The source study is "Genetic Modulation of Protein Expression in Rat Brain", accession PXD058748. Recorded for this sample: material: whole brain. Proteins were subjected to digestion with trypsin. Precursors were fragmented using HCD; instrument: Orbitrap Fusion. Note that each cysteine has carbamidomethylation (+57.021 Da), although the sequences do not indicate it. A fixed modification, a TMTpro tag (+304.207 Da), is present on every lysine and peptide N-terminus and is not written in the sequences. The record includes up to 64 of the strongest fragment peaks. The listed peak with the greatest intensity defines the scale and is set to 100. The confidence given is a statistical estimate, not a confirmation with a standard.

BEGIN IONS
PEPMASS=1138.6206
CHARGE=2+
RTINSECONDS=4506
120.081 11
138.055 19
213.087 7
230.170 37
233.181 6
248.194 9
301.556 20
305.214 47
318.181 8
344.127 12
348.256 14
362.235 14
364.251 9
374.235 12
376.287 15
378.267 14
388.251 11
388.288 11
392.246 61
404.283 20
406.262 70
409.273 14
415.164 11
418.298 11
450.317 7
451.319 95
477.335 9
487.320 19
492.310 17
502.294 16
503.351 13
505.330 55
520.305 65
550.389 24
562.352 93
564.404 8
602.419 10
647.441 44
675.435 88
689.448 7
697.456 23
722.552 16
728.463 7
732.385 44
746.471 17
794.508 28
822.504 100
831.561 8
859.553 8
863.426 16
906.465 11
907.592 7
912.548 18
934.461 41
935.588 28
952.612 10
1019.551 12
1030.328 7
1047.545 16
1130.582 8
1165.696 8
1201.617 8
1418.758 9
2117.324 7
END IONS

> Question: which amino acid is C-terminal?
K (lysine).

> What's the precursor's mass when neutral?
Multiplying (m/z − 1.00728) by 2 gives a neutral mass of 2275.227 Da.

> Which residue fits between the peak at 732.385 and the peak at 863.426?
A residue mass of 131.040, that of methionine (M), matches the observed gap of 131.041.

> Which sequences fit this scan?
SQPDMAIM(ox)AVNTFVK (prob. 0.99)

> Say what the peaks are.
| m/z | ion |
|---|---|
| 120.081 | imm F |
| 305.214 | cleaved tag |
| 344.127 | int PDM |
| 364.251 | a(1) |
| 392.246 | b(1) |
| 415.164 | int PDMA |
| 451.319 | y(1) |
| 492.310 | a(2) |
| 502.294 | b(2)-H2O |
| 520.305 | b(2) |
| 550.389 | y(2) |
| 697.456 | y(3) |
| 732.385 | b(4) |
| 863.426 | b(5) |
| 906.465 | a(6) |
| 912.548 | y(5) |
| 934.461 | b(6) |
| 1019.551 | a(7) |
| 1047.545 | b(7) |
| 1130.582 | b(8)-CH4SO |
| 1165.696 | y(8)-CH4SO |
| 1201.617 | b(9)-CH4SO |

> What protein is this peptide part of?
AP-1 complex subunit beta-1 (Ap1b1, P52303), residues 79 to 93.

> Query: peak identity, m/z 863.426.
What appears at m/z 863.426 is b(5), namely the first 5 residues (SQPDM), charge 1+.

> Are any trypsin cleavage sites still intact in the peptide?
Zero.

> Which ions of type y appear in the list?
y1, y2, y3 and y5.